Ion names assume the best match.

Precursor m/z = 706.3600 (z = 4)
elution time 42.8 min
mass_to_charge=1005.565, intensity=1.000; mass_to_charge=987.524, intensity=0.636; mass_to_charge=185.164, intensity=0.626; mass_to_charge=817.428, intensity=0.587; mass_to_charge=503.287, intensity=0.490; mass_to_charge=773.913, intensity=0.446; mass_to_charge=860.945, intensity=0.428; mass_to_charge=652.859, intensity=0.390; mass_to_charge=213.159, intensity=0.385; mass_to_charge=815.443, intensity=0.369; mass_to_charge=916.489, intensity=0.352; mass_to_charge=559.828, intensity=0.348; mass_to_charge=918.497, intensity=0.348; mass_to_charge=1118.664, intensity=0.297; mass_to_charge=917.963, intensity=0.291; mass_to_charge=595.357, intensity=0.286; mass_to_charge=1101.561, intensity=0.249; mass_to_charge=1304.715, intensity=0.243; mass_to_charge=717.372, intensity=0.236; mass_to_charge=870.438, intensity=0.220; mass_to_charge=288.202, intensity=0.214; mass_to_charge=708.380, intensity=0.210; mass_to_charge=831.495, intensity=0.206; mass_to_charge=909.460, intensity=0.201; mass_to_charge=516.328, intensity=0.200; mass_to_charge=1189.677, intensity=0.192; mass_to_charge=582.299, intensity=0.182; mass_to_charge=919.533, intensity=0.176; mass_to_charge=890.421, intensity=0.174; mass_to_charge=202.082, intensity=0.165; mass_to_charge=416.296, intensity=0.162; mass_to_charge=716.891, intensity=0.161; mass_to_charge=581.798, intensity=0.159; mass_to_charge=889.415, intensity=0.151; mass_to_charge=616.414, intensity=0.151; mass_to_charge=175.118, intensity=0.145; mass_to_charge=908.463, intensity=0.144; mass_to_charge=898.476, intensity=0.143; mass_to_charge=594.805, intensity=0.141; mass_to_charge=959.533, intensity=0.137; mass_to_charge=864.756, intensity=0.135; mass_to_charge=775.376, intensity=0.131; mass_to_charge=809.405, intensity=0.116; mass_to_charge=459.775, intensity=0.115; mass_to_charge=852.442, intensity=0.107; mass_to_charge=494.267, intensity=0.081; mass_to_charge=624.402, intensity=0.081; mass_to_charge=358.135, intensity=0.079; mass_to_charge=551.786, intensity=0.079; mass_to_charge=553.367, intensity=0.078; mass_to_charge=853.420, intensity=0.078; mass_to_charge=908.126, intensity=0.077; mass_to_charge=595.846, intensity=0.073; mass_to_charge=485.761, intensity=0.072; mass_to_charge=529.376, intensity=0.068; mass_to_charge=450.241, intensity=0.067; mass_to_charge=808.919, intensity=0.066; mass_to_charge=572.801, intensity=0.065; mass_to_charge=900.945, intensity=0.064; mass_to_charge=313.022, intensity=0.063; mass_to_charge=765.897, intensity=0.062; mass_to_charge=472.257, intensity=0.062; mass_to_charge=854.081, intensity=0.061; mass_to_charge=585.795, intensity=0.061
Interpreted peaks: y9+ (1005.565), b9+ (987.524), a2+ (185.164), y15++ (817.428), y9++ (503.287), y14++ (773.913), y16++ (860.945), y12++ (652.859), b2+ (213.159), b7+ (815.443), b8+ (916.489), y10++ (559.828), y10+ (1118.664), y17++ (917.963), y11++ (595.357), b10+ (1101.561), y12+ (1304.715), y24+++ (870.438), y2+ (288.202), y13-NH3++ (708.380), y7+ (831.495), y17-NH3++ (909.460), b4+ (516.328), y11+ (1189.677), internal NS (202.082), y3+ (416.296), y13++ (716.891), y5+ (616.414), y1+ (175.118), y25+++ isotope (908.463), b8-H2O+ (898.476), b11++ (594.805), a9+ (959.533), y8++ (459.775), y16-NH3++ (852.442), b9++ (494.267), internal NQD (358.135), y25+++ (908.126), b9-NH3++ (485.761), y4+ (529.376), b8-NH3++ (450.241), y15-NH3++ (808.919), b11-H2O++ (585.795)
Candidates, best first:
1. VLFRPSDTANSSNQDALSSNTSLKLR as its M+1 isotope, 85%
Mods: none
Chemical formula: C118H197N37O43
Calculated mass: 2820.4366 Da
From protein: ER membrane protein complex subunit 5 (MMGT1, Q8N4V1)
Position in protein: 99-124
Measured neutral mass: 2821.411 Da (M+1 peak)
Residues the ladder does not order: F3-R4, P5-D7, N20-T21

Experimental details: The sample analysed here came from Homo sapiens. Peptides were generated by digestion with trypsin. Fragmentation used: HCD.